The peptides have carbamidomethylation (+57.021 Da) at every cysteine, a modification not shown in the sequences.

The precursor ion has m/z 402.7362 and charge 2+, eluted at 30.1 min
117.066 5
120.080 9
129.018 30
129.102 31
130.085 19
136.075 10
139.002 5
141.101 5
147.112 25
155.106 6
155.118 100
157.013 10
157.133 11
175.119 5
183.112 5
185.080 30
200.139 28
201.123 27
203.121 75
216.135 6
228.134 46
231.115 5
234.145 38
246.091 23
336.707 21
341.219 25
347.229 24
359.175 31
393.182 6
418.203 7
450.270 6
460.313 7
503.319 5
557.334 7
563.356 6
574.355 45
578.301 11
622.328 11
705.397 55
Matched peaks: 147.112 y1; 234.145 y2; 347.229 y3; 460.313 y4; 574.355 y5; 705.397 y6; 231.115 b2; 129.102 y1-H2O; 130.085 y1-NH3; 216.135 y2-H2O; 557.334 y5-NH3; 203.121 a2; 341.219 internal NLI; 359.175 internal MNL
Likeliest peptide: VMNLISK (99%)
Theoretical neutral mass: 803.4575 Da | Intensity explained: 48% | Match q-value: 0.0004 | Measured neutral mass: 803.458 Da | Order not fixed by the main ion series: none

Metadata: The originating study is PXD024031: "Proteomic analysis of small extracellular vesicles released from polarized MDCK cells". Sample source (organism): Canis lupus familiaris. The sample: strain: MDCK; material: small extracellular vesicles (100,000 g pellet) from conditioned medium; medium: culture medium without fetal bovine serum. The digestion used trypsin. MS/MS acquired on Q Exactive.